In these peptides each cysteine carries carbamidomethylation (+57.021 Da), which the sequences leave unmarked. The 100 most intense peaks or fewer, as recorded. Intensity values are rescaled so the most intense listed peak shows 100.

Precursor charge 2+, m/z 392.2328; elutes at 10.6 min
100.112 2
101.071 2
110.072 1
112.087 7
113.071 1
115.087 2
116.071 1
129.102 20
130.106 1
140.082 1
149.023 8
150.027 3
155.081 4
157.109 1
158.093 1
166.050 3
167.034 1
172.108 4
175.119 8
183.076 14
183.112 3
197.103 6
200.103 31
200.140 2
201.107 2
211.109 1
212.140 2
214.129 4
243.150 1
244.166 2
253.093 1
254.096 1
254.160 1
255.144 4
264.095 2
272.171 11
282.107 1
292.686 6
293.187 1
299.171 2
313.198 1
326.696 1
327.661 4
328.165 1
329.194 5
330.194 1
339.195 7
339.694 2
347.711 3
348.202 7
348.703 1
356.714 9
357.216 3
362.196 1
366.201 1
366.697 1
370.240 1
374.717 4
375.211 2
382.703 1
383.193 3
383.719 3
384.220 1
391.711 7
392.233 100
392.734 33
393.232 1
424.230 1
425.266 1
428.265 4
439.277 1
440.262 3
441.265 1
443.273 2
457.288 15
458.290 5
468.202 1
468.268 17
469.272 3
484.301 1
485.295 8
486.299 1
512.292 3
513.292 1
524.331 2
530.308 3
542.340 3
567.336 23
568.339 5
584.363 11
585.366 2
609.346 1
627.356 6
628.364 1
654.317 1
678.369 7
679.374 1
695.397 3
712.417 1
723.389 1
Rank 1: AQVGRPR
Confidence in the match: firm, 99%
Modifications: none
Monoisotopic mass: 782.4511 Da
Explained intensity: 67%
Bond coverage: 5 of 6
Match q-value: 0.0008
Precursor neutral mass: 782.451 Da
Annotated peaks: precursor++ (392.233), precursor++ M+1 (392.734), b2+ (200.103), y5-NH3+ (567.336), y4-NH3+ (468.268), b2-NH3+ (183.076), y5+ (584.363), y2+ (272.171), y6++ (356.714), y4+ (485.295), y1+ (175.119), y6-NH3++ (348.202), immonium R-NH3 (112.087), y5++ (292.686), y5-NH3+ M+1 (568.339), y2-NH3+ (255.144), a2+ (172.108), int. GR (214.129), y6++ M+1 (357.216), b5+ (512.292), y4-NH3+ M+1 (469.272), y6-NH3+ (695.397), precursor-NH3++ (383.719), y5+ M+1 (585.366), immonium Q (101.071), b2+ M+1 (201.107), b3+ (299.171), int. VGR (313.198), b6+ (609.346), a5+ (484.301), y6+ (712.417), y4+ M+1 (486.299), y2-H2O+ (254.160), y4++ (243.150), y1-H2O+ (157.109), y6-NH3++ M+1 (348.703), precursor++ M+2 (393.232), y1-NH3+ (158.093), y5++ M+1 (293.187), b5+ M+1 (513.292), precursor-NH3++ M+1 (384.220)

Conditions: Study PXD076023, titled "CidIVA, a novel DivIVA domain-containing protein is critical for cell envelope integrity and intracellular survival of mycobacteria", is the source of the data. Conditions of this sample: organism: Mycobacterium smegmatis; material: cell lysate immunoprecipitate; treatment: anti-FLAG pull-down; time: 12 h growth. Proteolytic enzyme: trypsin. Data were collected with HCD fragmentation on orbitrap.